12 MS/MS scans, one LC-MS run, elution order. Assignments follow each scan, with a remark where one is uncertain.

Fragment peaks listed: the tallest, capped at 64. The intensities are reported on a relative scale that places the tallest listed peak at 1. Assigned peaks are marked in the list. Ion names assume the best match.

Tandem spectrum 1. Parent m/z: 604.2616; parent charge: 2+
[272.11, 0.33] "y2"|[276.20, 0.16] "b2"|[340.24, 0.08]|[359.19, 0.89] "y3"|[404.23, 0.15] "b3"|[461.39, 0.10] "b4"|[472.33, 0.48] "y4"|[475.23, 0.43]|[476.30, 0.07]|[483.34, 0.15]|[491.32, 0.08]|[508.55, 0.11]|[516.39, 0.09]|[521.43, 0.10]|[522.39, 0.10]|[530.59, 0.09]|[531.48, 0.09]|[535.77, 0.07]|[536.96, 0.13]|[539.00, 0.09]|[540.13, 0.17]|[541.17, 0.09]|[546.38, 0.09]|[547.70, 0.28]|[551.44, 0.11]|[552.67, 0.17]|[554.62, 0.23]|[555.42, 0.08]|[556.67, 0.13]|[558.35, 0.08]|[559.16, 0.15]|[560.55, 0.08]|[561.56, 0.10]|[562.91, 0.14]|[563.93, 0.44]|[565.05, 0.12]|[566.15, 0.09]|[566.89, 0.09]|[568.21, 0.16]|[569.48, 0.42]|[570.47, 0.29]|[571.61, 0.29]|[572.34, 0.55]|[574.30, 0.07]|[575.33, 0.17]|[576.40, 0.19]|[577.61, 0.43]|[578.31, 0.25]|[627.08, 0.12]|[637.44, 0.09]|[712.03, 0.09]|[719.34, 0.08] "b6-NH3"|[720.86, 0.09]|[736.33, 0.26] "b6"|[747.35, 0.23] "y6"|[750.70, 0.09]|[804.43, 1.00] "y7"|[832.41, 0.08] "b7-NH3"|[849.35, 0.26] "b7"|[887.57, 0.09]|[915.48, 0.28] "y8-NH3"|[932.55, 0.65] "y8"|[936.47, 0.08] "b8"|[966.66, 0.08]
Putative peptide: M[Oxidation]QQGC[Carbamidomethyl]DISPR, probability 99%

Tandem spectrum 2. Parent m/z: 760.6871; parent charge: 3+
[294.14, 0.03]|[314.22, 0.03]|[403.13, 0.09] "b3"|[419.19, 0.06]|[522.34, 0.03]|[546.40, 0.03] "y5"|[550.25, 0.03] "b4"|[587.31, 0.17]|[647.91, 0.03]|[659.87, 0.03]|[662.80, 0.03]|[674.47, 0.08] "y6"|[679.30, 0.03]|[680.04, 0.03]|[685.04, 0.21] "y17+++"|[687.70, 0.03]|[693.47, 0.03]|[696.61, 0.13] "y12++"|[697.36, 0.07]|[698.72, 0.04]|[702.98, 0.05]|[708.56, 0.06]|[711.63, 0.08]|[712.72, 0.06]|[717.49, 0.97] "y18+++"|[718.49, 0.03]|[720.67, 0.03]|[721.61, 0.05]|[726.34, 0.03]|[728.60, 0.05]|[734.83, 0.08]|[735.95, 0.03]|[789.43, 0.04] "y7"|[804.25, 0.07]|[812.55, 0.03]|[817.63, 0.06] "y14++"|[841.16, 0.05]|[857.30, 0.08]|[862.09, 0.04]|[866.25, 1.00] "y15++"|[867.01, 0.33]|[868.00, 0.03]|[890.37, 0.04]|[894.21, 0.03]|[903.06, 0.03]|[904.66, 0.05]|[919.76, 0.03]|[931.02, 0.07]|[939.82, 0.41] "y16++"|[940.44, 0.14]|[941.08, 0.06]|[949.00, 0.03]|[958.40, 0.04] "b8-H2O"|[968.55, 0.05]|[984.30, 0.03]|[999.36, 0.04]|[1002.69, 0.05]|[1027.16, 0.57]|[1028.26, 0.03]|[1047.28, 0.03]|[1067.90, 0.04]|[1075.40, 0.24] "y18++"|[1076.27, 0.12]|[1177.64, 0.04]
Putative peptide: MPC[Propionamide]FPIESKEEEDKAEQAK, probability 75%; alternatively something else, probability 25%

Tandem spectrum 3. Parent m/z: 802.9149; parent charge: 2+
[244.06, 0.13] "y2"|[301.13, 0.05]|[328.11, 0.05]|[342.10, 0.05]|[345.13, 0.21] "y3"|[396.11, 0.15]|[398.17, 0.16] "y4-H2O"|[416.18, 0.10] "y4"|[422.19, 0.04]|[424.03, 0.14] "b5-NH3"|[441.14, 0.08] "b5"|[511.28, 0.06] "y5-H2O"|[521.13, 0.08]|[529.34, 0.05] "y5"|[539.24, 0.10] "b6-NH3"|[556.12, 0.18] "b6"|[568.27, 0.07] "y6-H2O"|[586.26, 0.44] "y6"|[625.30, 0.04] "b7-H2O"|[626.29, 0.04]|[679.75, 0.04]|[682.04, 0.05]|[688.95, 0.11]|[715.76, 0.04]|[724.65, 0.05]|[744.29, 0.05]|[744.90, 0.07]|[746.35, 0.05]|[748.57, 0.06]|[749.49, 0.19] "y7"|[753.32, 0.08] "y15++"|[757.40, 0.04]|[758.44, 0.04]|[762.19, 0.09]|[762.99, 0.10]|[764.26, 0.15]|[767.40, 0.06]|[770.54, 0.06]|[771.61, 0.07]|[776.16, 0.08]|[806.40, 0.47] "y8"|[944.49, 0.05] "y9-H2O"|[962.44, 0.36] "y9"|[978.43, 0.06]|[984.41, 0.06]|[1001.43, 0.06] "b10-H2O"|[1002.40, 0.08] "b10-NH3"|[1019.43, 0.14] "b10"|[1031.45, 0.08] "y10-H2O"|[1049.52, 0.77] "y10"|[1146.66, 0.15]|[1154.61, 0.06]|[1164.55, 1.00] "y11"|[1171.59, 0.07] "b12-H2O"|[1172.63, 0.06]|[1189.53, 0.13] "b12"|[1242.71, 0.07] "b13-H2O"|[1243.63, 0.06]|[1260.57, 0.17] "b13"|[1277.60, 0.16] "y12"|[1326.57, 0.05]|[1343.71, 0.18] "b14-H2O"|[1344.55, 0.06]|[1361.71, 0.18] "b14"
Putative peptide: VGGNLDSK[Formyl]GYGIATPK, probability 90%

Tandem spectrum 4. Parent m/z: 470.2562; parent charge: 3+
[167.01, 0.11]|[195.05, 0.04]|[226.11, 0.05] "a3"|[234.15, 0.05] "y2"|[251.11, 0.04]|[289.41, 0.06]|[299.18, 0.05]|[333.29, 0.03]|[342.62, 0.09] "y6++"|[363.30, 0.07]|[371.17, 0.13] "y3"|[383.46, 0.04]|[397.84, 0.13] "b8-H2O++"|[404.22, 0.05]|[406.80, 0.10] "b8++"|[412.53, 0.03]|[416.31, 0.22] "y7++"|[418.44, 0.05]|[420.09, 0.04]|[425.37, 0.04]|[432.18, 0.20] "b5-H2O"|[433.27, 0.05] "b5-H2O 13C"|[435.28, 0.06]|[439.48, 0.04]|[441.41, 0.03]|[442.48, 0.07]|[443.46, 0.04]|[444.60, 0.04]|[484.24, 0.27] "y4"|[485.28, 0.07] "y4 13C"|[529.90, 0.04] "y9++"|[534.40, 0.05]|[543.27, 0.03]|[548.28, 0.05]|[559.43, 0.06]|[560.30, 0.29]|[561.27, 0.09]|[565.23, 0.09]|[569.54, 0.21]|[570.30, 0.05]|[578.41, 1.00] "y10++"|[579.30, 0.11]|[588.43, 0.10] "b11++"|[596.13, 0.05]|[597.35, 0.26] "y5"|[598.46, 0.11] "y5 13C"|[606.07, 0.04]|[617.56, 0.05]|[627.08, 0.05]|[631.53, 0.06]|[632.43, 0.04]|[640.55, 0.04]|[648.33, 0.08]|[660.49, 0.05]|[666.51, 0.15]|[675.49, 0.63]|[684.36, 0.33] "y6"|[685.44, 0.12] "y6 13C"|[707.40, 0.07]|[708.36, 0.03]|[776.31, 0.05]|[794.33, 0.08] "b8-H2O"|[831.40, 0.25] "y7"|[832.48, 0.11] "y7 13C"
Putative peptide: S[Dehydrated]SPPVQFSLLHSK, probability 40%; alternatively SS[Dehydrated]PPVQFSLLHSK, probability 40%; alternatively something else, probability 20%
Too few site-determining ions to place the modification firmly.

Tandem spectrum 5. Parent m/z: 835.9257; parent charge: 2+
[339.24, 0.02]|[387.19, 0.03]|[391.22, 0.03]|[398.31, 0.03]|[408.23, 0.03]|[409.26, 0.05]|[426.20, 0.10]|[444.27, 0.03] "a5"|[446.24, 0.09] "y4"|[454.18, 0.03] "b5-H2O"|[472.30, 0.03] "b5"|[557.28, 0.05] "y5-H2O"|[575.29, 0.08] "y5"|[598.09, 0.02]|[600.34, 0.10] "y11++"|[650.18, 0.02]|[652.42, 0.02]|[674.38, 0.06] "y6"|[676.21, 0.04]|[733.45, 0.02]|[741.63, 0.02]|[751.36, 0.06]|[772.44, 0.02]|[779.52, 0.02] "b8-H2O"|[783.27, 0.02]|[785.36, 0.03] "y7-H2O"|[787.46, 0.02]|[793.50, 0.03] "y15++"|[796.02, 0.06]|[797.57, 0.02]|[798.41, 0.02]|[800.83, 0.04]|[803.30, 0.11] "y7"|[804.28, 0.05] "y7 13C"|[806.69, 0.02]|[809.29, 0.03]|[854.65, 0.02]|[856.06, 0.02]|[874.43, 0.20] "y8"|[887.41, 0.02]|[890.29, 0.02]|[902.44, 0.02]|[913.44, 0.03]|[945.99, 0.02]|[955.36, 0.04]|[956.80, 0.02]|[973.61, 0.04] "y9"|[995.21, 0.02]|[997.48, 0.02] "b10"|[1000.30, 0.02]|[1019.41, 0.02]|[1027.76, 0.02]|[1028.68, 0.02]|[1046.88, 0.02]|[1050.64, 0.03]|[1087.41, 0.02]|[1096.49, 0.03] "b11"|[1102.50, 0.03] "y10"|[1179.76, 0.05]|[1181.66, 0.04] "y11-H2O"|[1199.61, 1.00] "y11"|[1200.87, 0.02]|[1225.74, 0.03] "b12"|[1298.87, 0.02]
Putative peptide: [Formyl]-GLSSVPEVAEVEPTTK, probability 35%; alternatively GLSS[Formyl]VPEVAEVEPTTK, probability 25%; alternatively GLS[Formyl]SVPEVAEVEPTTK, probability 25%
Too few site-determining ions to place the modification firmly.
Source protein: Microtubule-associated protein 2 (Map2, P20357)
Species: Mus musculus

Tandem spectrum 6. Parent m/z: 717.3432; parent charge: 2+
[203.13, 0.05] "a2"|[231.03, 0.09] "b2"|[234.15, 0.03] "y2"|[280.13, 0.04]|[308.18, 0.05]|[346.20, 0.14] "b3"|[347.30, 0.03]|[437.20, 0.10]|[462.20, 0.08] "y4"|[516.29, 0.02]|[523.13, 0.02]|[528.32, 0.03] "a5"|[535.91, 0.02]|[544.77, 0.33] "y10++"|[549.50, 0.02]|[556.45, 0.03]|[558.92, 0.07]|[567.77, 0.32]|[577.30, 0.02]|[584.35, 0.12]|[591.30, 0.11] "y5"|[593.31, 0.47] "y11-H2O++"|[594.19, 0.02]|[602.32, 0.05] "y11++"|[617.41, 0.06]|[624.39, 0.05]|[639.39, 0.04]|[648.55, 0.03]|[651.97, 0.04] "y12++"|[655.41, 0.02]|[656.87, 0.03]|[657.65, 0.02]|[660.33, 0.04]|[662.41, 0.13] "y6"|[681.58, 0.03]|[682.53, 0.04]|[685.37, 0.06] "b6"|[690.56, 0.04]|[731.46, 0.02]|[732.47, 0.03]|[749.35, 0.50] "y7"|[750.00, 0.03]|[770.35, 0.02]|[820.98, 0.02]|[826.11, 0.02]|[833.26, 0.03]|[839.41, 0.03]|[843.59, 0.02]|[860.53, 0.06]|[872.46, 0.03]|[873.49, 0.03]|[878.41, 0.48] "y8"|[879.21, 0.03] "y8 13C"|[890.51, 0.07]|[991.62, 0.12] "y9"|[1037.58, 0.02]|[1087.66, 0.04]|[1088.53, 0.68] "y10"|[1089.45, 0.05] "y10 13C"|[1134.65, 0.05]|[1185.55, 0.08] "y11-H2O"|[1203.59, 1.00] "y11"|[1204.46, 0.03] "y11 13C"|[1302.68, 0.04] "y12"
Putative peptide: MVS[Formyl]PIESAEDLSK, probability 90%

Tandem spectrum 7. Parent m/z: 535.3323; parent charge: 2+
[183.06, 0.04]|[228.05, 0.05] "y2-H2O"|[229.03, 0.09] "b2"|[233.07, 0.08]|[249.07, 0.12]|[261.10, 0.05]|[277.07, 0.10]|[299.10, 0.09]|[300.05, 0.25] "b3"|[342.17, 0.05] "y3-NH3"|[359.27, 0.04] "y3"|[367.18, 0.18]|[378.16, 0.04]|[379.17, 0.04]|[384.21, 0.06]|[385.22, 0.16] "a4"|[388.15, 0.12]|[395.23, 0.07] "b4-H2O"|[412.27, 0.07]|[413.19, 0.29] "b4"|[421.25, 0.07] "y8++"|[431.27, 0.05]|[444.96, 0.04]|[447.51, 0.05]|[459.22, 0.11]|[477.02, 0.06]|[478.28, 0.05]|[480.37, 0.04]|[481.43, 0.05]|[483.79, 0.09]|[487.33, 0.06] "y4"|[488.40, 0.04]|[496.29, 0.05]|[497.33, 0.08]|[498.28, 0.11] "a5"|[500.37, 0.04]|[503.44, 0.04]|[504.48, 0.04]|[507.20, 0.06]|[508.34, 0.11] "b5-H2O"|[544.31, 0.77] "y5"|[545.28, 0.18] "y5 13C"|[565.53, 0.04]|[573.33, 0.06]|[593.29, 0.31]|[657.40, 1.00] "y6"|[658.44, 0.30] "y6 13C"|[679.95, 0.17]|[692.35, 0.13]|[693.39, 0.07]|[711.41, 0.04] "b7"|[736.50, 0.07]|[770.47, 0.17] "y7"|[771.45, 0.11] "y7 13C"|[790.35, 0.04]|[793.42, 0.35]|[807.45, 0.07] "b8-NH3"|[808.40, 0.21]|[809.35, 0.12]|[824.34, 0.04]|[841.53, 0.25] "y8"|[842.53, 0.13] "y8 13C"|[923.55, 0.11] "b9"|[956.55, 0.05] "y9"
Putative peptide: LN[Deamidated]AILGQIVK, probability 95%

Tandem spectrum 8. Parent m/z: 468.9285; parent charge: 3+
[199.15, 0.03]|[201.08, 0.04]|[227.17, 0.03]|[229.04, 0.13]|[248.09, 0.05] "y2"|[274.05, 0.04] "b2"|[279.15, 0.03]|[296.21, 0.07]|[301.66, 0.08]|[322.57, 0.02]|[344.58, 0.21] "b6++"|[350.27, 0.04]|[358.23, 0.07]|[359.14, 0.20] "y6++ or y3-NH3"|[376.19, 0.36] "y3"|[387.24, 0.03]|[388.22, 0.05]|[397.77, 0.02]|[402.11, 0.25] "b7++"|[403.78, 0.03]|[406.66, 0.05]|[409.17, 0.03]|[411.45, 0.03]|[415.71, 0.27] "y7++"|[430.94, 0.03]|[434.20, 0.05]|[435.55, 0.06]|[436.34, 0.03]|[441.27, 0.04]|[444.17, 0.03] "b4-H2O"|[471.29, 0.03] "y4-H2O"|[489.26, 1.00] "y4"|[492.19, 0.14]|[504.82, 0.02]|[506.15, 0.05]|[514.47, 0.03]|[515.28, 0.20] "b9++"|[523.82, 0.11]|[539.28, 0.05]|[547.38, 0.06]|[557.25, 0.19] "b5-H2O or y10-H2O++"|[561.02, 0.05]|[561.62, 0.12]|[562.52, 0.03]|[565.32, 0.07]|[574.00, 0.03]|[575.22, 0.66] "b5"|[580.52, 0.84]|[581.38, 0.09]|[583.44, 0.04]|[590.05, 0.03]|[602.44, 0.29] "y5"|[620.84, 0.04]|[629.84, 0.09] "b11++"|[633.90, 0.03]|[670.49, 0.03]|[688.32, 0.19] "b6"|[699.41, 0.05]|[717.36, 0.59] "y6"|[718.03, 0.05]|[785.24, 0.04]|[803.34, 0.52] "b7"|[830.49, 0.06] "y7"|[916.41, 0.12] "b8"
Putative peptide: C[Propionamide]VSTLLDLIQTK, probability 70%; alternatively something else, probability 30%

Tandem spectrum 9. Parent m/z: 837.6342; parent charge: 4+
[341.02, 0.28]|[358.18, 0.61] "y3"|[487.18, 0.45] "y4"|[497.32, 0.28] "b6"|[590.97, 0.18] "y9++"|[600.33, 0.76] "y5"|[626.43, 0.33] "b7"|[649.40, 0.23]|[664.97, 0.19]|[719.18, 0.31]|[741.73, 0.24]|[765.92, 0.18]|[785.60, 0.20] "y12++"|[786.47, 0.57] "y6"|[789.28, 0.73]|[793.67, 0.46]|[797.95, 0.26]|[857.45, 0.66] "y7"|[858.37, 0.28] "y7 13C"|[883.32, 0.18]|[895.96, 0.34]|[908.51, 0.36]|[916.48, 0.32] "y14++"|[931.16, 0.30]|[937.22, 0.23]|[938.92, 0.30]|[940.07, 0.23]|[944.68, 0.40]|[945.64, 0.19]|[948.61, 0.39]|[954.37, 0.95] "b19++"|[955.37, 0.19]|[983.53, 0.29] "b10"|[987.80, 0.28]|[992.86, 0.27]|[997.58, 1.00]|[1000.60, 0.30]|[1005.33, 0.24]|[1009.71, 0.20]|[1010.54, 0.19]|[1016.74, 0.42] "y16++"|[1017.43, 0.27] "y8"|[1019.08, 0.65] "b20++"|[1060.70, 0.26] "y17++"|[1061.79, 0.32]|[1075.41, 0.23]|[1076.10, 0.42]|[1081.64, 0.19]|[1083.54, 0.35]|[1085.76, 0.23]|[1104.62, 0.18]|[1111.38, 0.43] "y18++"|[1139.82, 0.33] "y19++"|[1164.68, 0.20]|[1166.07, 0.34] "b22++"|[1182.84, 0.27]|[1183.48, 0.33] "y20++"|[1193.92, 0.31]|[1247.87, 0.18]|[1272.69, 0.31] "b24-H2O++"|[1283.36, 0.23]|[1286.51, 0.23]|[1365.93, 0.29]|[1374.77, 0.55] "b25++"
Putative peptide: SAPVAAEPFLSGTSSNYVEEMYC[Carbamidomethyl]AWLENPK, probability 99%

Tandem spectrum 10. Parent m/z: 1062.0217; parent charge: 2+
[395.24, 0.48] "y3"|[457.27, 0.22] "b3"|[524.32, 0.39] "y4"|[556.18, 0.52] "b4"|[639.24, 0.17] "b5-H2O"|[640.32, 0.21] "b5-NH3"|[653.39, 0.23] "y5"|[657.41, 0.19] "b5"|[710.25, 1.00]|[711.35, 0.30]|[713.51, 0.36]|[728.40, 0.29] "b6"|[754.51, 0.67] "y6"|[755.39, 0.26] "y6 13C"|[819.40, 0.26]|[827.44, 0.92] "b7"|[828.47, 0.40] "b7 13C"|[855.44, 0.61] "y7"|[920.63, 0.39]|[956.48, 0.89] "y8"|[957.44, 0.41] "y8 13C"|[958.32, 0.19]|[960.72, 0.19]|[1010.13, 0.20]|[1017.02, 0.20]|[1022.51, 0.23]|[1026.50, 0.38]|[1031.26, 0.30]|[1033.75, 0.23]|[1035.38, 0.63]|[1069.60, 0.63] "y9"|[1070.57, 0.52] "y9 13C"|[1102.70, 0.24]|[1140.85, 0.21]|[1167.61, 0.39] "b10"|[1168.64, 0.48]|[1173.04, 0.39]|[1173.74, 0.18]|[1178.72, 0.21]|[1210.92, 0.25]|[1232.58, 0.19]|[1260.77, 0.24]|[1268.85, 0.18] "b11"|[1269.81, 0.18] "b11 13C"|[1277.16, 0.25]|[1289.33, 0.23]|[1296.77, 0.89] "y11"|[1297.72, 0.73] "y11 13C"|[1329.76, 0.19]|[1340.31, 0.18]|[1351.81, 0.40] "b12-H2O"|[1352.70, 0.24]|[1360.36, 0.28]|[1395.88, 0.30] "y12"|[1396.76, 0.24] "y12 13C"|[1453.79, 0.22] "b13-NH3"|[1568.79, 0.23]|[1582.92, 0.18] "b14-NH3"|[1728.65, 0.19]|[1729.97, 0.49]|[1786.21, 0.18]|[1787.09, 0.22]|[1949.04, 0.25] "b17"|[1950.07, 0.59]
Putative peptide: [Formyl]-NWQVTAVNILTTTEEGYR, probability 90%

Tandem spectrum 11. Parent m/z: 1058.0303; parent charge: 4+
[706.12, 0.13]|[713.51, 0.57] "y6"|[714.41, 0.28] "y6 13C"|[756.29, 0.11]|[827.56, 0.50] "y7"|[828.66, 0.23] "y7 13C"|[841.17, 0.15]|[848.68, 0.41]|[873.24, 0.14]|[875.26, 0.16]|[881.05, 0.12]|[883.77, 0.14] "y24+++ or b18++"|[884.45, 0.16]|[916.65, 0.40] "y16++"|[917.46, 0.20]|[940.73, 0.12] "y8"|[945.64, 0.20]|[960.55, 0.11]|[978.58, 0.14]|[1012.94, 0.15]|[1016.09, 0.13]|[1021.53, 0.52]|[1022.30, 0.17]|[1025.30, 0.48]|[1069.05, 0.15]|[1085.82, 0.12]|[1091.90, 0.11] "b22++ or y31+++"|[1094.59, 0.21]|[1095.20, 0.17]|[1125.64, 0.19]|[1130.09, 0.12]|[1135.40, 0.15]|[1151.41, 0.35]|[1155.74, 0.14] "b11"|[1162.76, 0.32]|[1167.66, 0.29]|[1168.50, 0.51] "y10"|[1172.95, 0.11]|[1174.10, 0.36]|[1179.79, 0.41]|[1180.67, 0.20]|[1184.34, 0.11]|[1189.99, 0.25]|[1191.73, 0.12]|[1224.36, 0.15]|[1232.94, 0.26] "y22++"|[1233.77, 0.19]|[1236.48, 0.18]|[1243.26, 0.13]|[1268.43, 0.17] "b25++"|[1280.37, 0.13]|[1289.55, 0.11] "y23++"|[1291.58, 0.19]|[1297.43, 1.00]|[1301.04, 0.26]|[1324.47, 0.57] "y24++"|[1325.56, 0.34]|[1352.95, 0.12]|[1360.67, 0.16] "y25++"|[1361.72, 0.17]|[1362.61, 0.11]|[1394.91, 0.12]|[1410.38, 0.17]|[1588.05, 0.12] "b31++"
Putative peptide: DLIADSNPMVVANAVAALSEISESHPN[Deamidated]SNLLDLNPQNINK, probability 30%; alternatively DLIADSNPMVVANAVAALSEISESHPNSN[Deamidated]LLDLNPQNINK, probability 25%; alternatively DLIADSNPMVVAN[Deamidated]AVAALSEISESHPNSNLLDLNPQNINK, probability 10%; alternatively DLIADSN[Deamidated]PMVVANAVAALSEISESHPNSNLLDLNPQNINK, probability 5%; alternatively something else, probability 30%
Too few site-determining ions to place the modification firmly.

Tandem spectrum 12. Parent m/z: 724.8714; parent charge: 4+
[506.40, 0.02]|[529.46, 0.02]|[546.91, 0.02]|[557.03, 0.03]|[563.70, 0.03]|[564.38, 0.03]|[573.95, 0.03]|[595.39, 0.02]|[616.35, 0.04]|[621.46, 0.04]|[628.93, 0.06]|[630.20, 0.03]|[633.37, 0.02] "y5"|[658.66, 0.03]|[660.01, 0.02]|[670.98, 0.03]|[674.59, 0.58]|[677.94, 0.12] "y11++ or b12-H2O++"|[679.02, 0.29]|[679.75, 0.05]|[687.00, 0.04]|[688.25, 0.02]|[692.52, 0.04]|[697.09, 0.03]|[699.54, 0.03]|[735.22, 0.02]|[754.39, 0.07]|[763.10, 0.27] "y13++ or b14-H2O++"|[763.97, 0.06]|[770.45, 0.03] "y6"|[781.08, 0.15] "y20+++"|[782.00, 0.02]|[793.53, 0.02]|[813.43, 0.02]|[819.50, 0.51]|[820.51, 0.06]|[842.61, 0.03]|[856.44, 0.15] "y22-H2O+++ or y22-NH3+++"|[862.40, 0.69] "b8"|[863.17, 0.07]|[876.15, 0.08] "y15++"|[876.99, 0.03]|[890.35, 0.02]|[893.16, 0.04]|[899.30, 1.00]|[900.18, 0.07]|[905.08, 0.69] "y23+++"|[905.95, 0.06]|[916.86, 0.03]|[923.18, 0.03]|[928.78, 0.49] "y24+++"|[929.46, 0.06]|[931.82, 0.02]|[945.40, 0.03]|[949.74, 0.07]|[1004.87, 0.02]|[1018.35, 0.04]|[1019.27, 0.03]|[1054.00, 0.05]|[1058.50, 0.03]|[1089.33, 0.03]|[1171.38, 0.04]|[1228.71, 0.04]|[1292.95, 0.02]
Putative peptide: LAQEDYAAHFLLGLIDDLQHC[Carbamidomethyl]LVNK, probability 99%

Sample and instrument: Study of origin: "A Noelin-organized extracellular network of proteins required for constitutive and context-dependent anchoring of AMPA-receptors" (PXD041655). The study covers Mus musculus and Rattus norvegicus. Sample conditions: method: Orbitrap Elite, nanoLC-MS/MS, CID top-10, positive; genotype: Noelin-1/2/3 triple knockout; treatment: affinity purification with anti-GluA1-4 antibody mix. Digestion was done with trypsin. Fragmentation was carried out by CID. Fragments were measured at unit resolution, so match them within 0.5 m/z.